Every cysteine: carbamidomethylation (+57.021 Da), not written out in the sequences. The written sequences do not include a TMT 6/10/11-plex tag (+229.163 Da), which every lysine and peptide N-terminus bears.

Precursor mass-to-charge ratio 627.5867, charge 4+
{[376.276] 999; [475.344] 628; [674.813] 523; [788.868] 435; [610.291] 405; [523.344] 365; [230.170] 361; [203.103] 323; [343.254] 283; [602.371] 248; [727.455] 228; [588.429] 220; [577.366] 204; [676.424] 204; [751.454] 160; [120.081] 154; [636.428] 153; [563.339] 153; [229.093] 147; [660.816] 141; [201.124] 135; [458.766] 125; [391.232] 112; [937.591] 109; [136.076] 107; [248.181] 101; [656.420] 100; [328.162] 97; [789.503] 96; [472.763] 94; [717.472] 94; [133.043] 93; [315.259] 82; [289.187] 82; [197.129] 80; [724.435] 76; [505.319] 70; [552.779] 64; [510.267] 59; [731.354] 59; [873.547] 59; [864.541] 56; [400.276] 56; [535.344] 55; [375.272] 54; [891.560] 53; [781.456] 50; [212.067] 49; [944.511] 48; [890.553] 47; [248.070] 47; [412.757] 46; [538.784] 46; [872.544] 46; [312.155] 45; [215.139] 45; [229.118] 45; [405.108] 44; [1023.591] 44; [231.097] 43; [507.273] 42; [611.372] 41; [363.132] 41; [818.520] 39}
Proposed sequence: IPHFGYCDEIDLTELVK
Confidence in the match: confident, 99%
PTMs: only the fixed ones; Molecular formula: C109[13C]8H181N23[15N]2O33S; Cleavages seen: 15 of 16; Protein: Lipoamide acyltransferase component of branched-chain alpha-keto acid dehydrogenase complex, mitochondrial (DBT, P11182); Taxon: Homo sapiens; Residues whose order the peaks leave open: P2-H3
Assignments:
{[376.276] 999 = y1; [475.344] 628 = y2; [674.813] 523 = b9^2; [788.868] 435 = b11^2; [610.291] 405 = b8^2; [523.344] 365 = n/a; [230.170] 361 = whole tag; [203.103] 323 = internal-TE-28; [343.254] 283 = b1; [602.371] 248 = n/a; [727.455] 228 = n/a; [588.429] 220 = y3; [577.366] 204 = b3; [676.424] 204 = n/a; [751.454] 160 = n/a; [120.081] 154 = Imm-F; [636.428] 153 = n/a; [563.339] 153 = n/a; [229.093] 147 = n/a; [660.816] 141 = n/a; [201.124] 135 = internal-ID-28; [458.766] 125 = n/a; [391.232] 112 = b5^2; [937.591] 109 = n/a; [136.076] 107 = Imm-Y; [248.181] 101 = n/a; [656.420] 100 = n/a; [328.162] 97 = n/a; [789.503] 96 = n/a; [472.763] 94 = b6^2; [717.472] 94 = y4; [133.043] 93 = Imm-C(cam); [315.259] 82 = a1; [289.187] 82 = b3^2; [197.129] 80 = internal-LT-18; [724.435] 76 = b4; [505.319] 70 = n/a; [552.779] 64 = b7^2; [510.267] 59 = n/a; [731.354] 59 = b10^2; [873.547] 59 = n/a; [864.541] 56 = n/a; [400.276] 56 = n/a; [535.344] 55 = n/a; [375.272] 54 = n/a; [891.560] 53 = n/a; [781.456] 50 = b5; [212.067] 49 = n/a; [944.511] 48 = b6; [890.553] 47 = n/a; [248.070] 47 = n/a; [412.757] 46 = n/a; [538.784] 46 = n/a; [872.544] 46 = n/a; [312.155] 45 = n/a; [215.139] 45 = internal-LT; [229.118] 45 = internal-ID; [405.108] 44 = internal-CDE; [1023.591] 44 = n/a; [231.097] 43 = internal-TE; [507.273] 42 = n/a; [611.372] 41 = n/a; [363.132] 41 = n/a; [818.520] 39 = y5}

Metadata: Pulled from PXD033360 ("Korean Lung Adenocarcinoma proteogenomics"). The sample was prepared from Homo sapiens. Sample conditions: material: lung tissue; clinical group: never-smoker lung adenocarcinoma without EGFR or ALK alteration; extract: tryptic peptides, high-pH reversed-phase fraction, global proteome; fraction: 23. Proteolytic enzyme: trypsin. Tandem mass spectra were obtained on Q Exactive by means of HCD fragmentation.